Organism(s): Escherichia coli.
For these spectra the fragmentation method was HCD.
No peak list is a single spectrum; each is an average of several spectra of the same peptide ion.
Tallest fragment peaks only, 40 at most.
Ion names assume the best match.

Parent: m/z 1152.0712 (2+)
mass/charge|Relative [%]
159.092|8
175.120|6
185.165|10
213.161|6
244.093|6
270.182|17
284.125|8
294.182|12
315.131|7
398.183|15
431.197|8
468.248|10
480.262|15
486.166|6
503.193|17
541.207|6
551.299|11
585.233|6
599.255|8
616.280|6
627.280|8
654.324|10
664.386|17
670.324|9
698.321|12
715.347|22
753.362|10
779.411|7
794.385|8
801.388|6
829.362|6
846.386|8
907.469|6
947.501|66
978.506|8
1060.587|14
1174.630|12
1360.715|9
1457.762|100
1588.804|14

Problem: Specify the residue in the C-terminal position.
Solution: The residue is lysine (K).

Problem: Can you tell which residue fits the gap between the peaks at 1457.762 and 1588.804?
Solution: With a residue mass of 131.040, methionine (M) matches the gap of 131.042.

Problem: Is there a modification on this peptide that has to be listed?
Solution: No, there is none to report.

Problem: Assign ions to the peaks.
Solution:
y2: 294.182
y3: 480.262
y4: 551.299
y5: 664.386
y6: 779.411
y8: 947.501
y9: 1060.587
y10: 1174.630
y11: 1360.715
y12: 1457.762
y13: 1588.804
b2: 213.161
b3: 270.182
b7: 715.347
b8: 846.386
b6-NH3: 627.280
b7-NH3: 698.321
b8-NH3: 829.362
a2: 185.165
int. EN: 244.093
int. PAD: 284.125
int. ENA: 315.131
int. PWN: 398.183
int. IGME: 431.197
int. PADLA: 468.248
int. PADLAW: 654.324
W immonium: 159.092

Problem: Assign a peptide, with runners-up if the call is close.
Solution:
1. VIGMENAMPWNLPADLAWFK (prob. 99%)